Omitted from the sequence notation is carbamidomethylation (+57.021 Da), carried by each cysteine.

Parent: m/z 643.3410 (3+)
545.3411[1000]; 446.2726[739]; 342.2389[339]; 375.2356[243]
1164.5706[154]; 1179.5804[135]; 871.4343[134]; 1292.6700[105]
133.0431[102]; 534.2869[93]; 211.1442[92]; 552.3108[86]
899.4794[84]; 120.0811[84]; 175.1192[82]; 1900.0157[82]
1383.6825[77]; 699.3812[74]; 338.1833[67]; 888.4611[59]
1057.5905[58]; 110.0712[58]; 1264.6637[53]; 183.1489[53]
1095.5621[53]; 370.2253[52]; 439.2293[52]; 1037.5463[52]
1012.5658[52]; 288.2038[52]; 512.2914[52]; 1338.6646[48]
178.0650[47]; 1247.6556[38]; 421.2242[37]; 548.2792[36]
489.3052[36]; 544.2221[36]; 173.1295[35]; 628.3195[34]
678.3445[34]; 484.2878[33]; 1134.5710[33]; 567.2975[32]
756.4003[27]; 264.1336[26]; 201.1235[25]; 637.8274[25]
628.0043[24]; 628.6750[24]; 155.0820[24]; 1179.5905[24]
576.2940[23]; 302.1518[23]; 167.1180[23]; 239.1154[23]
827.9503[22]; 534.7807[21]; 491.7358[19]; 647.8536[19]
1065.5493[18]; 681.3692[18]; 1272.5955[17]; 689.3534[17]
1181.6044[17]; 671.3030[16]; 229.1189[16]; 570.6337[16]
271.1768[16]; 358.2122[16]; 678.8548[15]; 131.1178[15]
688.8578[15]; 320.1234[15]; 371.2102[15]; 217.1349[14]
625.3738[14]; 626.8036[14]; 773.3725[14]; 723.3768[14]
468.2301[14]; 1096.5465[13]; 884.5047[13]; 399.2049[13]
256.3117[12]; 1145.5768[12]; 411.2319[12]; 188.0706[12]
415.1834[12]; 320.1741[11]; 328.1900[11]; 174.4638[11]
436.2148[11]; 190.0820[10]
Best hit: SLHTLFGDE(-h2o)LCKVASLR 90%
Elemental formula: C85H138N24O25S
Calculated mass: 1926.9986 Da
Precursor error: +1.3 ppm
Matched intensity: 57%
Cleavages seen: 14 of 16
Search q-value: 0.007
Species: Bos taurus
Residues whose order the peaks leave open: S1-L2, C11-K12
Ion assignments: 110.0712 immonium H, 120.0811 immonium F, 133.0431 immonium C(cam), 173.1295 a2, 175.1192 y1, 201.1235 b2, 239.1154 HT internal, 271.1768 y2-NH3, 288.2038 y2, 320.1234 FGD internal, 320.1741 b3-H2O, 338.1833 b3, 358.2122 y3-NH3, 375.2356 y3, 421.2242 b4-H2O, 436.2148 b8²⁺, 439.2293 b4, 446.2726 y4, 491.7358 b9²⁺, 545.3411 y5, 548.2792 b10²⁺, 552.3108 b5, 681.3692 b6-H2O, 688.8578 y12²⁺, 689.3534 y12²⁺ M+1, 699.3812 b6, 756.4003 b7, 871.4343 b8, 1057.5905 y9, 1095.5621 b10, 1383.6825 b12

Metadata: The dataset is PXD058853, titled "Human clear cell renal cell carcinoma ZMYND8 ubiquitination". This one is from Homo sapiens. Sample details: strain: HEK293T; material: cell lysate immunoprecipitate; genotype: overexpression of tagged ZMYND8, ubiquitin and SPOP. Proteolytic enzyme: trypsin. Note that the instrument was LTQ Orbitrap Elite. Multiply charged fragments may be listed at their singly charged m/z, since the data were charge-deconvoluted.